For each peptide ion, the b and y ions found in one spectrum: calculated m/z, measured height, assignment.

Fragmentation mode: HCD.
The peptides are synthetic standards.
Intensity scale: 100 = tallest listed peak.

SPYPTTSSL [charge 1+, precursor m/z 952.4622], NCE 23
605.314:100.0 y6
768.377:31.0 y7
734.336:13.0 b7
647.304:12.0 b6
821.368:10.0 b8
546.256:8.0 b5
348.155:3.0 b3
445.208:3.0 b4
865.430:3.0 y8
407.214:2.0 y4
185.092:1.0 b2

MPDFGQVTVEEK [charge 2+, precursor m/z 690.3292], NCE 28
624.809:100.0 y11(2+)
889.463:31.9 y8
1151.558:21.7 y10
1036.531:18.8 y9
344.127:14.5 b3
605.314:14.5 y5
1248.611:13.0 y11
276.155:11.6 y2
704.383:11.6 y6
405.198:8.7 y3
229.101:7.2 b2
491.196:7.2 b4
832.441:7.2 y7
147.113:5.8 y1
504.266:5.8 y4
775.344:4.3 b7
676.276:2.9 b6
876.392:2.9 b8
975.460:2.9 b9
1104.503:2.9 b10
548.217:1.4 b5

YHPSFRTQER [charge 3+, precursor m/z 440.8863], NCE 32
510.765:100.0 y8(2+)
301.130:22.0 b2
175.119:6.0 y1
462.238:3.0 y7(2+)
533.268:2.0 y4
579.294:2.0 y9(2+)
418.722:1.0 y6(2+)

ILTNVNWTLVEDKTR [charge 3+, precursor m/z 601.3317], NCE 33
961.531:100.0 y8
747.400:85.0 y6
860.484:74.0 y7
648.331:70.0 y5
788.410:55.0 y13(2+)
227.175:53.0 b2
1261.654:49.0 y10
1147.611:43.0 y9
631.330:40.0 y10(2+)
404.262:37.0 y3
519.289:28.0 y4
680.865:27.0 y11(2+)
574.309:20.0 y9(2+)
737.886:17.0 y12(2+)
844.952:14.0 y14(2+)
175.119:11.0 y1
276.167:10.0 y2
1360.722:9.0 y11
374.203:8.0 y6(2+)
481.269:8.0 y8(2+)
328.223:6.0 b3
430.745:6.0 y7(2+)
541.334:3.0 b5
260.148:2.0 y4(2+)
324.669:2.0 y5(2+)
442.266:2.0 b4
655.377:2.0 b6
202.634:1.0 y3(2+)
942.504:1.0 b8
1474.765:1.0 y12

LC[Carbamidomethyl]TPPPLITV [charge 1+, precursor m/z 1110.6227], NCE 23
736.460:100.0 y7
892.496:32.0 b8
837.508:11.0 y8
639.408:7.0 y6
993.544:7.0 b9
779.412:5.0 b7
569.275:2.0 b5

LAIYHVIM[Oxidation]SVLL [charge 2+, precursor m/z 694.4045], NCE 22
245.186:100.0 y2
1143.623:92.6 b10
572.315:80.0 b10(2+)
522.781:57.9 b9(2+)
628.857:49.5 b11(2+)
1044.555:24.2 b9
957.523:12.6 b8
479.265:9.5 b8(2+)
1256.707:9.5 b11
810.487:8.4 b7
697.403:4.2 b6
132.102:3.2 y1
185.128:3.2 b2
431.286:3.2 y4
578.322:3.2 y5
344.254:2.1 y3
1090.597:2.1 y9
298.213:1.1 b3
598.335:1.1 b5

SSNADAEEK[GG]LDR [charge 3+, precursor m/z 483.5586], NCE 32
774.410:100.0 y5
403.230:94.0 y3
1089.517:74.0 y8
974.490:73.0 y7
645.368:72.0 y4
175.119:70.0 y1
903.453:65.0 y6
290.146:61.0 y2
175.071:56.0 b2
580.781:30.0 y9(2+)
487.749:28.0 y7(2+)
323.188:13.0 y4(2+)
545.262:12.0 y8(2+)
637.802:12.0 y10(2+)
1160.554:12.0 y9

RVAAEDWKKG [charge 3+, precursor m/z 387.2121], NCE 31
398.251:100.0 b4
327.214:68.0 b3
642.321:44.0 b6
259.658:35.0 y4(2+)
332.229:29.0 y3
527.294:26.0 b5
204.134:23.0 y2
256.177:17.0 b2
518.309:13.0 y4
633.336:13.0 y5
317.171:12.0 y5(2+)
762.378:3.0 y6
164.111:1.0 b3(2+)

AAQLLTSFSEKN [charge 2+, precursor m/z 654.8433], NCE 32
271.140:100.0 b3
812.378:69.0 y7
925.463:59.0 y8
384.224:39.0 b4
1038.547:36.0 y9
261.156:33.0 y2
711.331:31.0 y6
143.081:26.0 b2
477.230:24.0 y4
624.299:15.0 y5
497.308:11.0 b5
390.198:10.0 y3
133.061:7.0 y1
1166.605:6.0 y10
598.356:3.0 b6

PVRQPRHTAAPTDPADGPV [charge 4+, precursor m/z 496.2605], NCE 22
714.379:100.0 b13(2+)
557.815:87.0 b10(2+)
476.588:83.0 b13(3+)
589.968:83.0 b17(3+)
215.139:54.0 y2
570.961:35.0 b16(3+)
508.939:30.0 b14(3+)
555.277:20.0 y6
272.160:16.0 y3
522.297:15.0 b9(2+)
372.212:12.0 b10(3+)
656.865:12.0 b12(2+)
532.618:11.0 b15(3+)
438.246:8.0 b12(3+)
387.187:6.0 y4
348.533:4.0 b9(3+)
670.304:4.0 y7
404.563:3.0 b11(3+)
798.424:3.0 b15(2+)
118.086:2.0 y1
884.448:2.0 b17(2+)
436.254:1.0 b7(2+)
622.319:1.0 b18(3+)
868.405:1.0 y9

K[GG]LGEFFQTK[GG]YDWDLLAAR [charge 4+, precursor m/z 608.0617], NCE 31
430.277:100.0 y4
317.193:98.0 y3
689.362:58.0 b5
543.361:49.0 y5
658.388:41.0 y6
836.430:26.0 b6
943.939:26.0 b13(2+)
175.119:22.0 y1
542.293:20.0 b4
356.229:19.0 b2
246.156:16.0 y2
733.375:16.0 y11(2+)
1122.558:16.0 y9
793.386:15.0 b11(2+)
844.468:14.0 y7
682.852:10.0 y10(2+)
959.495:10.0 y8
964.489:10.0 b7
1000.481:8.0 b14(2+)
1065.536:8.0 b8
413.251:7.0 b3
797.405:7.0 y12(2+)
215.642:6.0 y4(2+)
272.184:4.0 y5(2+)
533.272:4.0 b8(2+)
654.341:4.0 b9(2+)
482.748:3.0 b7(2+)

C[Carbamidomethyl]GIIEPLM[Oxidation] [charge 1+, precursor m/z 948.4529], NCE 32
376.190:100.0 y3
331.143:45.0 b3
166.053:30.0 y1
279.137:30.0 y2
218.059:14.0 b2
444.228:8.0 b4
505.233:7.0 y4
573.270:6.0 b5